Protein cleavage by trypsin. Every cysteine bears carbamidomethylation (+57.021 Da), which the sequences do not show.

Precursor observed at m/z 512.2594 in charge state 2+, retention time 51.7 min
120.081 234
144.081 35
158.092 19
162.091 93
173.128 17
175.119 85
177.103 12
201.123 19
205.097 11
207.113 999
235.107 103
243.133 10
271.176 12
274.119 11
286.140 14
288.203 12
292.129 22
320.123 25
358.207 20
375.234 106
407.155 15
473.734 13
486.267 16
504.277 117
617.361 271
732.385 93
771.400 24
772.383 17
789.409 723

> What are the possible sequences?
SFGDLESLR - 99%

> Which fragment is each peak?
120.081 -> immonium F, 158.092 -> y1-17, 173.128 -> SL-28 internal, 175.119 -> y1, 177.103 -> FG-28 internal, 201.123 -> SL internal, 205.097 -> FG internal, 207.113 -> a2, 235.107 -> b2, 243.133 -> LE internal, 271.176 -> y2-17, 274.119 -> b3-18, 286.140 -> GDL internal, 288.203 -> y2, 292.129 -> b3, 320.123 -> FGD internal, 358.207 -> y3-17, 375.234 -> y3, 407.155 -> b4, 486.267 -> y4-18, 504.277 -> y4, 617.361 -> y5, 732.385 -> y6, 771.400 -> y7-18, 772.383 -> y7-17, 789.409 -> y7

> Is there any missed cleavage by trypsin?
None present.

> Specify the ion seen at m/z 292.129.
m/z 292.129: b3, the first 3 residues (SFG), charge 1+.